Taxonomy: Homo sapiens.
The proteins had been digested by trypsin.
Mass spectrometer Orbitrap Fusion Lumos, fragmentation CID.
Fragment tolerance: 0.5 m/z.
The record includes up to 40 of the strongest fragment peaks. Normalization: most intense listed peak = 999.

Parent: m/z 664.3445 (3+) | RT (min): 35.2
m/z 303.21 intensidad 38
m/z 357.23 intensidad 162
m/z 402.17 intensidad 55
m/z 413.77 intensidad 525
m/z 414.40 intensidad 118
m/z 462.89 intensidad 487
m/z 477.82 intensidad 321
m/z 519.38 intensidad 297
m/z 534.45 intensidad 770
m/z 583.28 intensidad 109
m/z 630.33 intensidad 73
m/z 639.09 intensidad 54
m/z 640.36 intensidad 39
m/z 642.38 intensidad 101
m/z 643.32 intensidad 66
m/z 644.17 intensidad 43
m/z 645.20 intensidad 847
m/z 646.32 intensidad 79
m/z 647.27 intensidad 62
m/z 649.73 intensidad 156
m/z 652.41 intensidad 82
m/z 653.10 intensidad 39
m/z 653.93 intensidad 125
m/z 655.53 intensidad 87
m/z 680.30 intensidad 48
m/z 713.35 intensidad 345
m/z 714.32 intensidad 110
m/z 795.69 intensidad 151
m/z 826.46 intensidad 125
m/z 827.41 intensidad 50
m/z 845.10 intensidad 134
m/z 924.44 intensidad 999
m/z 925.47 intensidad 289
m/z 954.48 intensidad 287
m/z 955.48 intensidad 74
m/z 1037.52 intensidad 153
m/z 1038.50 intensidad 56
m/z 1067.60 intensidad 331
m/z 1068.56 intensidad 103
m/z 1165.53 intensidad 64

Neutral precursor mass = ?
From (m/z − 1.00728) × 3 we get 1990.012 Da.

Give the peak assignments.
303.21 (y(2)+ +QR) | 402.17 (y(3)+ +V) | 680.30 (y(5)+ +DY) | 924.44 (y(7)+ +PM[+15.9949]) | 462.89 (y(7)++) | 1037.52 (y(8)+ +L) | 519.38 (y(8)++) | 1165.53 (y(9)+ +Q) | 583.28 (y(9)++) | 642.38 (b(4)+) | 713.35 (b(5)+ +A) | 357.23 (b(5)++) | 826.46 (b(6)+ +L) | 413.77 (b(6)++) | 954.48 (b(7)+ +Q) | 477.82 (b(7)++) | 1067.60 (b(8)+ +L) | 534.45 (b(8)++) | 795.69 (b(12)++) | 845.10 (b(13)++ +V) | 414.40 (y(6)++ or a(2)+) | 714.32 (b(5)+ isotope) | 925.47 (y(7)+ isotope) | 955.48 (b(7)+ isotope) | 1038.50 (y(8)+ isotope) | 1068.56 (b(8)+ isotope)

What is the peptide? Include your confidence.
  [+229.1629]-DPAEALQLPM[+15.9949]DYVQR: almost certain, 99%

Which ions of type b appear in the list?
b4, b5, b6, b7, b8, b12 and b13.

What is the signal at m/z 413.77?
mz=413.77; ion=b(6)++; description=the first 6 residues (DPAEAL), charge 2+

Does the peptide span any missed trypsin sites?
None present.